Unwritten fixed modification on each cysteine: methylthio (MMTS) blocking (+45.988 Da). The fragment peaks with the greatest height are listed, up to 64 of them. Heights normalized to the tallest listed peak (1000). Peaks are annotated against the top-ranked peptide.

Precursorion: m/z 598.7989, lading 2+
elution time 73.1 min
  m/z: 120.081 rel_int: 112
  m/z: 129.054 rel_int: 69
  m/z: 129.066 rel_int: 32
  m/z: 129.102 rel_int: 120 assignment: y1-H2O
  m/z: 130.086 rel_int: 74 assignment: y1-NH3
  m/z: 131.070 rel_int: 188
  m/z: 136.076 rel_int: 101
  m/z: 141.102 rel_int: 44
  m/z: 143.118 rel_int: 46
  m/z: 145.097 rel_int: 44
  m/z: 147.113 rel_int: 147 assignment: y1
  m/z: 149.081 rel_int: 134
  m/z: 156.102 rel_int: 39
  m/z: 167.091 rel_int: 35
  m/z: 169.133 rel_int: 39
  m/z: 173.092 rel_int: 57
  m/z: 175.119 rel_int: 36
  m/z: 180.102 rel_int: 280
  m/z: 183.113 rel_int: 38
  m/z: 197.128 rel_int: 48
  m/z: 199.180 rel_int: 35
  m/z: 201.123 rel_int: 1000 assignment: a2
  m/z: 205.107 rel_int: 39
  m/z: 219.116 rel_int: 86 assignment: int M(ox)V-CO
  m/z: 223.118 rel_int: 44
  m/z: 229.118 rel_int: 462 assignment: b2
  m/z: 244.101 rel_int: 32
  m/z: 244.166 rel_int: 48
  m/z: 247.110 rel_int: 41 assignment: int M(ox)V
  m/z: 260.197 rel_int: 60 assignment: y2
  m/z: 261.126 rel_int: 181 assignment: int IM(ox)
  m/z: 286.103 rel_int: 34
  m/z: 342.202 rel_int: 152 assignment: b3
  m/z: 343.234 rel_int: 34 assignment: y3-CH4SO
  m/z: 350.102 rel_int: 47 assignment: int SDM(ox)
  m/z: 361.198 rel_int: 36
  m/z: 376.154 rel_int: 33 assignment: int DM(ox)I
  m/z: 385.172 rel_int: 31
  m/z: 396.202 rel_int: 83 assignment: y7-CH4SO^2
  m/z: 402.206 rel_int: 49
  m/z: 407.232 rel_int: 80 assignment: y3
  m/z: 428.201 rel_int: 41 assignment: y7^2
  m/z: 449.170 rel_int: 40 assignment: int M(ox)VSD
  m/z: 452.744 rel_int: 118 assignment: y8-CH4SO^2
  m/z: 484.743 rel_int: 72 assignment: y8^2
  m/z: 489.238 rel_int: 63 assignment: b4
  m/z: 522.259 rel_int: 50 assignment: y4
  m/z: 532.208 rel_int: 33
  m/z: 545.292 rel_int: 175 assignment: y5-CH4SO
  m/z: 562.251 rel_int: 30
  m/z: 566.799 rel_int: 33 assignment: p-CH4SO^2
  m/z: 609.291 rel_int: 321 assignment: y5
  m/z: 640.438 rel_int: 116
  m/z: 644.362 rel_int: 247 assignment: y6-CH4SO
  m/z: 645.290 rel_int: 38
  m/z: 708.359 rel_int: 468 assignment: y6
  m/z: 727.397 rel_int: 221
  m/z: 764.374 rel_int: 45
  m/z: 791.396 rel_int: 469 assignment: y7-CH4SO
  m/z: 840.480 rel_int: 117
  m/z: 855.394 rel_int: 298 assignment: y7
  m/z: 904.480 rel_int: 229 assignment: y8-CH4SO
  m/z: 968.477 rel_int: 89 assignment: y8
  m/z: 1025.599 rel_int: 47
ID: DIIM(ox)VSDM(ox)IK
Posterior probability: 0.99
Competing matches: nothing close
Modified residues: oxidation on M4 and oxidation on M8
Elemental formula: C50H89N11O18S2
Calculated mass: 1195.5828 Da
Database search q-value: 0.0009
Protein match: Adenosylhomocysteinase (AXG93_4360s1170, A0A176W2L4)
Residues: 444-453
Observed mass: 1195.583 Da

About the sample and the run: organism=Marchantia polymorpha. Protein cleavage by trypsin. MS2 spectra: HCD, acquired on Orbitrap Exploris 480.